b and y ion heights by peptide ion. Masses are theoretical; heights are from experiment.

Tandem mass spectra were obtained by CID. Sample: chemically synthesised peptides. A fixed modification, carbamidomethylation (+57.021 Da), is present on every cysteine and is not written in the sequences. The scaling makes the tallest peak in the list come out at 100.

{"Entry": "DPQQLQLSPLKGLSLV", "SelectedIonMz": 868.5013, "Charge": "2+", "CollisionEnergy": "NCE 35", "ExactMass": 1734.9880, "masses": [318.20, 457.29, 469.20, 513.83, 582.29, 616.40, 624.85, 634.40, 653.36, 698.43, 710.35, 729.49, 753.42, 762.46, 809.96, 823.43, 826.54, 910.46, 913.57, 1026.66, 1120.60, 1154.71, 1248.69, 1267.80, 1305.72, 1395.86, 1418.80, 1505.83], "heights": [2, 6, 7, 2, 13, 13, 2, 4, 11, 2, 31, 2, 52, 8, 100, 65, 46, 50, 46, 21, 17, 11, 12, 10, 3, 4, 38, 10], "ion": ["y3", "y9^2", "b4", "y10^2", "b5", "y6", "b11^2", "y12^2", "b12^2", "y13^2", "b6", "y7", "b14^2", "y14^2", "b15^2", "b7", "y8", "b8", "y9", "y10", "b10", "y11", "b11", "y12", "b12", "y13", "b13", "b14"]}

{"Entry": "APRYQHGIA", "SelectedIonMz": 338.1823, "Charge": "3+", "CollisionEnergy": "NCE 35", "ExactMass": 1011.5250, "masses": [308.66, 377.19, 405.70, 422.72, 462.25, 471.25], "heights": [5, 2, 14, 4, 100, 34], "ion": ["b5^2", "b6^2", "b7^2", "y7^2", "b8^2", "y8^2"]}

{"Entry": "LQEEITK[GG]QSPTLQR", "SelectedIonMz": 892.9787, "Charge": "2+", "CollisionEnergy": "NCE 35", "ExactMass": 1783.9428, "masses": [303.18, 371.19, 416.26, 500.24, 517.31, 536.30, 586.30, 586.82, 613.32, 614.36, 634.83, 643.36, 701.39, 707.89, 714.37, 772.41, 829.45, 836.44, 956.50, 1071.59, 1084.56, 1171.60, 1172.64, 1268.65, 1285.72, 1369.70, 1414.76, 1482.78, 1543.81, 1610.84], "heights": [7, 6, 6, 11, 4, 1, 2, 4, 9, 93, 2, 3, 100, 5, 9, 23, 69, 51, 21, 35, 36, 33, 74, 3, 19, 5, 9, 10, 9, 13], "ion": ["y2", "b3", "y3", "b4", "y4", "y8^2", "b9^2", "y9^2", "b5", "y5", "b10^2", "y10^2", "y6", "y11^2", "b6", "y12^2", "y7", "y13^2", "b7", "y8", "b8", "b9", "y9", "b10", "y10", "b11", "y11", "b12", "y12", "b13"]}

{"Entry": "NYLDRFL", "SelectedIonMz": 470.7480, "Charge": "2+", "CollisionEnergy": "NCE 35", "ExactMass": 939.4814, "masses": [278.11, 279.17, 391.20, 405.20, 413.73, 435.27, 506.22, 550.30, 662.33, 663.38, 809.39, 826.45], "heights": [40, 6, 25, 17, 8, 5, 2, 32, 3, 100, 7, 1], "ion": ["b2", "y2", "b3", "b6^2", "y6^2", "y3", "b4", "y4", "b5", "y5", "b6", "y6"]}

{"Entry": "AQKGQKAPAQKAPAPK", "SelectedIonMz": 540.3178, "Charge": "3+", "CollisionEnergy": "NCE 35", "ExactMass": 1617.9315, "masses": [200.10, 244.17, 328.20, 356.71, 385.22, 405.75, 412.26, 440.75, 454.27, 483.29, 489.79, 504.78, 513.28, 553.84, 568.83, 604.35, 611.39, 617.87, 641.37, 646.38, 652.88, 688.39, 710.43, 712.41, 736.92, 739.45, 809.46, 810.48, 880.50, 907.54, 978.57, 1008.56], "heights": [9, 8, 2, 5, 5, 2, 5, 2, 17, 10, 12, 6, 6, 6, 4, 6, 8, 5, 4, 100, 3, 30, 95, 11, 3, 5, 3, 3, 2, 14, 3, 2], "ion": ["b2", "y2", "b3", "b7^2", "b4", "y8^2", "y4", "b9^2", "y9^2", "y5", "y10^2", "b10^2", "b5", "y11^2", "b11^2", "b12^2", "y6", "y12^2", "b6", "y13^2", "b13^2", "b14^2", "y14^2", "b7", "b15^2", "y7", "b8", "y8", "b9", "y9", "y10", "b10"]}

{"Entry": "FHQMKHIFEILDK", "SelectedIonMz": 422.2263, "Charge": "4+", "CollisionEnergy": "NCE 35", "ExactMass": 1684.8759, "masses": [143.07, 147.11, 188.12, 207.10, 224.78, 244.66, 262.14, 272.62, 285.13, 308.16, 309.18, 336.67, 357.18, 375.22, 381.56, 382.71, 400.20, 405.20, 413.19, 437.89, 439.26, 461.74, 467.92, 475.59, 488.31, 507.78, 513.61, 535.27, 544.23, 571.83, 599.79, 617.35, 656.34, 672.33, 701.38, 712.88, 764.42], "heights": [1, 11, 2, 1, 1, 7, 15, 2, 11, 3, 5, 3, 23, 57, 2, 12, 42, 17, 33, 5, 6, 56, 4, 2, 38, 13, 30, 18, 4, 2, 54, 100, 33, 4, 1, 4, 4], "ion": ["b2^2", "y1", "y3^2", "b3^2", "b5^3", "y4^2", "y2", "b4^2", "b2", "b7^3", "y5^2", "b5^2", "b8^3", "y3", "y9^3", "y6^2", "b9^3", "b6^2", "b3", "b10^3", "y7^2", "b7^2", "y11^3", "b11^3", "y4", "y8^2", "y12^3", "b8^2", "b4", "y9^2", "b9^2", "y5", "b10^2", "b5", "y11^2", "b11^2", "y6"]}

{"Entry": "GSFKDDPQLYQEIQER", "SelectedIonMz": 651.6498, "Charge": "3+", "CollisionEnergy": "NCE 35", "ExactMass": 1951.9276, "masses": [292.13, 304.16, 374.17, 401.71, 420.22, 432.22, 438.20, 483.24, 494.74, 535.25, 539.78, 545.30, 576.27, 603.81, 640.30, 674.35, 704.82, 709.85, 747.33, 761.36, 767.36, 802.41, 825.39, 831.41, 875.39, 889.92, 904.94, 948.46, 965.47, 988.47, 1078.55, 1151.54], "heights": [7, 22, 1, 8, 4, 56, 13, 41, 95, 3, 14, 56, 56, 1, 36, 64, 100, 1, 11, 86, 2, 69, 61, 2, 37, 37, 1, 9, 46, 38, 8, 10], "ion": ["b3", "y2", "b7^2", "y6^2", "b4", "y3", "b8^2", "y7^2", "b9^2", "b5", "y8^2", "y4", "b10^2", "y9^2", "b11^2", "y5", "b12^2", "y11^2", "b7", "b13^2", "y12^2", "y6", "b14^2", "y13^2", "b8", "b15^2", "y14^2", "y15^2", "y7", "b9", "y8", "b10"]}

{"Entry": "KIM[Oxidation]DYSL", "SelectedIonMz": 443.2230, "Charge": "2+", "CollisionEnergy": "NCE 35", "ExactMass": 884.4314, "masses": [132.10, 219.13, 242.19, 334.16, 377.68, 382.20, 389.22, 497.22, 504.25, 644.26, 667.31, 754.34], "heights": [15, 26, 5, 5, 24, 3, 31, 24, 5, 5, 44, 100], "ion": ["y1", "y2", "b2", "b5^2", "b6^2", "y3", "b3", "y4", "b4", "y5", "b5", "b6"]}

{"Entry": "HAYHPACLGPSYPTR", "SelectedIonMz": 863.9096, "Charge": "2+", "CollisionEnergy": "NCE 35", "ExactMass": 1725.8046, "masses": [276.17, 372.17, 373.22, 389.20, 475.72, 509.23, 536.28, 561.27, 596.27, 606.28, 609.80, 623.31, 677.32, 678.33, 720.37, 759.86, 777.39, 795.38, 837.35, 890.47, 950.43, 1007.45, 1050.50, 1121.54, 1191.54, 1218.59, 1354.60, 1355.65, 1518.72, 1552.70], "heights": [2, 11, 8, 4, 3, 17, 5, 3, 1, 5, 6, 1, 8, 12, 8, 14, 16, 10, 6, 6, 10, 5, 4, 6, 1, 100, 3, 27, 11, 1], "ion": ["y2", "b3", "y3", "y7^2", "b8^2", "b4", "y4", "y10^2", "b11^2", "b5", "y11^2", "y5", "b6", "y12^2", "y6", "y13^2", "y7", "y14^2", "b7", "y8", "b8", "b9", "y9", "y10", "b11", "y11", "b12", "y12", "y13", "b14"]}

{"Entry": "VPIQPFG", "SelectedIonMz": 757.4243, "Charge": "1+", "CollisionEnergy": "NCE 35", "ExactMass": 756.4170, "masses": [223.11, 310.21, 320.16, 438.27, 448.22, 535.32, 561.30, 658.36, 682.39], "heights": [3, 5, 20, 100, 10, 4, 1, 17, 18], "ion": ["y2", "b3", "y3", "b4", "y4", "b5", "y5", "y6", "b6"]}

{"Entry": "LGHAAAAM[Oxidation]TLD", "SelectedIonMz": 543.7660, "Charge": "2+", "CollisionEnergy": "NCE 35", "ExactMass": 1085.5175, "masses": [247.13, 308.17, 348.18, 370.18, 379.21, 420.71, 450.25, 477.25, 495.21, 521.28, 566.25, 592.32, 637.29, 708.32, 739.36, 840.40], "heights": [7, 2, 7, 4, 4, 26, 9, 100, 9, 16, 7, 12, 4, 4, 30, 39], "ion": ["y2", "b3", "y3", "b8^2", "b4", "b9^2", "b5", "b10^2", "y4", "b6", "y5", "b7", "y6", "y7", "b8", "b9"]}

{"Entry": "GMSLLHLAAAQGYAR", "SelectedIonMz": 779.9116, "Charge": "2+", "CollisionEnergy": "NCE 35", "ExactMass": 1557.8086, "masses": [276.10, 389.19, 409.22, 466.24, 502.27, 529.28, 585.82, 594.30, 639.33, 642.36, 665.34, 685.88, 692.86, 736.37, 751.40, 752.41, 807.41, 823.45, 894.49, 920.49, 965.52, 1057.55, 1093.58, 1150.60, 1170.64, 1313.67, 1384.70], "heights": [2, 4, 3, 13, 5, 36, 9, 17, 31, 4, 31, 17, 2, 52, 3, 62, 100, 29, 21, 69, 13, 73, 9, 2, 12, 3, 3], "ion": ["b3", "b4", "y3", "y4", "b5", "y10^2", "y11^2", "y5", "b6", "y12^2", "y6", "y13^2", "b14^2", "y7", "y14^2", "b7", "y8", "b8", "b9", "y9", "b10", "y10", "b11", "b12", "y11", "b13", "b14"]}

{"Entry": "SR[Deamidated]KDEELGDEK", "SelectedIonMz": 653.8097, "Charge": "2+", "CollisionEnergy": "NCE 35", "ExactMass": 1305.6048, "masses": [245.12, 276.16, 281.15, 373.22, 391.18, 430.21, 448.20, 458.72, 467.70, 488.25, 516.24, 531.75, 561.29, 580.76, 610.29, 617.29, 690.33, 746.33, 819.37, 859.42, 916.44, 934.40, 1031.46, 1062.49, 1160.51], "heights": [3, 19, 1, 1, 1, 1, 7, 4, 2, 2, 3, 40, 13, 3, 4, 5, 4, 4, 8, 1, 3, 25, 19, 100, 6], "ion": ["b2", "y2", "y5^2", "b3", "y3", "b7^2", "y4", "b8^2", "y8^2", "b4", "b9^2", "y9^2", "y5", "b10^2", "y10^2", "b5", "y6", "b6", "y7", "b7", "b8", "y8", "b9", "y9", "b10"]}